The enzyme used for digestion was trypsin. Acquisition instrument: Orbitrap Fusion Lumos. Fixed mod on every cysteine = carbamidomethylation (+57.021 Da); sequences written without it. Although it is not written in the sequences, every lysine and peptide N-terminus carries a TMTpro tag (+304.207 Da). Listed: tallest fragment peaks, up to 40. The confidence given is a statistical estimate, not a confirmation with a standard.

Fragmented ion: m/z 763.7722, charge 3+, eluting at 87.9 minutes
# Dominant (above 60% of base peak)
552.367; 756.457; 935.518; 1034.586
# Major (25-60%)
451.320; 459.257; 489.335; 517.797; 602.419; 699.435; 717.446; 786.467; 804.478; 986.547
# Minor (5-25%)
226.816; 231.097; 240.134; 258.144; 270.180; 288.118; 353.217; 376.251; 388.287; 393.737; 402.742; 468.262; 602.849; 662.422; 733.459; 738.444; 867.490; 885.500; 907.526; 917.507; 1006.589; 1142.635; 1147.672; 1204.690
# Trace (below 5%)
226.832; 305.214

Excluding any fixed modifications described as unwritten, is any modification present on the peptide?
Yes, the peptide is modified: deamidation on N4.

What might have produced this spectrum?
ALLN[+0.9840]SMVIGVTEGFTK [near certain, 99%]

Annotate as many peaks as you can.
231.10 -> int(TE) | 240.13 -> int(GVT-H2O) | 258.14 -> int(GVT) | 270.18 -> int(VIG) | 288.12 -> int(TEG) | 305.21 -> whole tag | 376.25 -> b1 | 451.32 -> y1 | 489.34 -> b2 | 552.37 -> y2 | 602.42 -> b3 | 699.44 -> y3 | 717.45 -> b4 | 738.44 -> y4-H2O | 756.46 -> y4 | 786.47 -> b5-H2O | 804.48 -> b5 | 867.49 -> y5-H2O | 885.50 -> y5 | 907.53 -> a6 | 917.51 -> b6-H2O | 935.52 -> b6 | 986.55 -> y6 | 1006.59 -> a7 | 1034.59 -> b7 | 1142.64 -> y8 | 1147.67 -> b8 | 1204.69 -> b9

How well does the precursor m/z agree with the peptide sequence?
Error 0.0 ppm vs. calculated m/z 763.7722.

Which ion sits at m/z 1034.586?
m/z 1034.586 is assigned as b7, that is, the first 7 residues (ALLNSMV), charge 1+.